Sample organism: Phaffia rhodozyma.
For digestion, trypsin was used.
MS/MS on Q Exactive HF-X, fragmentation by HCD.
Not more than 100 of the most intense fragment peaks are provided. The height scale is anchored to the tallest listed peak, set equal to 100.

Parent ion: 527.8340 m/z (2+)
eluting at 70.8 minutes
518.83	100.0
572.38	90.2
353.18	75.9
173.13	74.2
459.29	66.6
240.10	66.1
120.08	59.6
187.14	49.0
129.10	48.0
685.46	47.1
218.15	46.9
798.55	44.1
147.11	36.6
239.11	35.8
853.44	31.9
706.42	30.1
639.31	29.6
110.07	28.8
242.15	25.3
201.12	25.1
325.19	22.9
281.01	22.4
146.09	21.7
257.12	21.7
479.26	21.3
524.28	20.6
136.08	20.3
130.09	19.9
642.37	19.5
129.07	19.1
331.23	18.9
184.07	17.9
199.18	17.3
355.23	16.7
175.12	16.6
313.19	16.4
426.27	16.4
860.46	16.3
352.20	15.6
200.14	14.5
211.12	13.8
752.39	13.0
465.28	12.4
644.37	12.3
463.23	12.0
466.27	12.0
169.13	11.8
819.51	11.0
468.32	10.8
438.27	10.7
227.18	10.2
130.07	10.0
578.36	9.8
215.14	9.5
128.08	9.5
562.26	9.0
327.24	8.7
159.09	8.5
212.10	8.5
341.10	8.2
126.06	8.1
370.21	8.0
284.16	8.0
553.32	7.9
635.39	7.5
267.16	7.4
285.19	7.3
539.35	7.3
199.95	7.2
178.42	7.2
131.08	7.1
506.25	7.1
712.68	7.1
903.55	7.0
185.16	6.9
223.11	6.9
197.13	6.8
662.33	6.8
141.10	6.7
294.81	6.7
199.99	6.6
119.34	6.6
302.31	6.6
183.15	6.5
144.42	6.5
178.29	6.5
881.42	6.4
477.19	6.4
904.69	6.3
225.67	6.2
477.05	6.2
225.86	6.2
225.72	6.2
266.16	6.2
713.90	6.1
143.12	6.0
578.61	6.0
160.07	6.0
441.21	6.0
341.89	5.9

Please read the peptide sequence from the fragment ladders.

The neutral mass is 1053.653 Da for the 2+ precursor at m/z 527.8340.

y ladder, read from the C-terminal end, beginning with water plus a proton (19.018):
y1 147.11: +128.09 = K
y2 218.15: +71.04 = A
y3 331.23: +113.08 = L/I
y ion 459.29: +128.06 = possibly Q, or A + G (order not shown)
y ion 572.38: +113.09 = L/I
y ion 685.46: +113.08 = L/I
y ion 798.55: +113.09 = L/I
Last y ion to whole peptide (MH+): 256.11 = a gap consistent with Q + Q

b ladder, starting at 1.007 for a proton, read from the N-terminus:
b2 257.12: +256.11 = a gap consistent with Q + Q
b3 370.21: +113.09 = L/I

From these steps alone: [gap 256.11]LLL[gap 128.06]LAK. Read L as L or I.

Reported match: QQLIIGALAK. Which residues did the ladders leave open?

256.11 Da is QQ, whose residues add up to 256.117.
128.06 Da is GA, whose residues add up to 128.059.
The whole peptide comes to 1053.655 Da, against 1053.653 measured.

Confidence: very high
Annotated peaks:
- internal GA, 129.07
- y1-H2O, 129.10
- y1-NH3, 130.09
- y1, 147.11
- internal LI-CO, 199.18
- y2-H2O, 200.14
- y2-NH3, 201.12
- y2, 218.15
- internal LI, 227.18
- b2-H2O, 239.11
- b2-NH3, 240.10
- internal QL, 242.15
- b2, 257.12
- internal GALA, 313.19
- y3, 331.23
- b3-H2O, 352.20
- b3-NH3, 353.18
- internal QLI, 355.23
- b3, 370.21
- y5, 459.29
- b4-H2O, 465.28
- b4-NH3, 466.27
- internal QLII, 468.32
- precursor-H2O++, 518.83
- y6, 572.38
- b5-H2O, 578.36
- b6-H2O, 635.39
- y7, 685.46
- b7-H2O, 706.42
- y8, 798.55
- b8-H2O, 819.51